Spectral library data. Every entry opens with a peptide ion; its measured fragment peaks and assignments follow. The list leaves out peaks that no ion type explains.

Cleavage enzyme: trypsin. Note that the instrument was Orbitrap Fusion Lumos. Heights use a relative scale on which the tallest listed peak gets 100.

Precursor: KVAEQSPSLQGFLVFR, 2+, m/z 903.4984
171.113:2.9 int. VA;
175.119:19.4 y1;
200.176:3.0 a2;
201.087:3.1 int. AE;
299.209:2.9 b3;
305.162:2.4 y2-17;
322.187:3.8 y2;
416.180:3.1 int. AEQS;
426.234:2.9 int. PSLQ;
534.338:2.6 y4;
630.322:3.6 int. PSLQGF;
643.341:3.2 b6;
738.430:12.6 y6;
849.459:3.9 y7-17;
866.484:11.1 y7;
979.573:5.5 y8;
1066.603:11.9 y9;
1146.627:3.5 y10-17;
1163.658:100.0 y10;
1250.689:52.6 y11;
1361.719:14.1 y12-17;
1378.749:30.3 y12;
1507.782:25.5 y13;
1578.826:44.9 y14;
1677.903:10.8 y15
Reliability: almost certain

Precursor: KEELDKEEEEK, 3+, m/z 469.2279
129.102:100.0 y1-18;
130.086:23.3 y1-17;
147.113:39.6 y1;
231.098:10.4 int. EE-28;
240.134:19.1 b2-18;
241.082:15.1 int. EE-18;
241.119:10.2 b2-17;
258.145:32.3 b2;
259.093:19.1 int. EE;
276.156:22.7 y2;
369.180:8.2 b3-18;
370.163:11.9 b3-17;
387.189:24.3 b3;
516.231:12.2 y4-18;
534.243:23.2 y4;
597.289:10.2 b5-18;
598.278:21.1 b5-17;
615.299:27.9 b5;
645.277:15.9 y5-18;
663.287:36.1 y5;
791.376:35.7 y6;
855.421:12.6 b7-17;
906.406:30.7 y7;
1019.490:24.9 y8;
1130.527:27.5 b9;
1148.525:11.3 y9;
1259.565:35.4 b10;
1277.583:33.6 y10
Reliability: almost certain

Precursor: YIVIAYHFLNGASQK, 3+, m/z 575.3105
147.112:10.8 y1;
185.128:3.9 int. IA;
185.164:22.7 int. IV-28;
213.160:22.1 int. IV;
249.159:100.0 a2;
258.145:7.8 y2-17;
273.134:4.0 int. YH-28;
275.171:4.0 y2;
277.155:33.4 b2;
284.197:12.2 int. VIA;
285.134:5.2 int. HF;
301.129:12.0 int. YH;
362.203:12.8 y3;
372.165:11.9 int. AYH;
376.222:3.9 b3;
448.198:4.8 int. YHF;
490.261:9.8 y5;
519.235:5.5 int. AYHF;
587.281:4.4 y6-17;
604.306:19.0 y6;
674.853:8.8 y12^2;
717.388:28.7 y7;
847.431:8.3 y8-17;
864.458:61.2 y8;
984.497:6.3 y9-17;
1001.508:82.0 y9;
1164.579:30.9 y10;
1235.614:50.5 y11;
1447.767:27.1 y13
Reliability: almost certain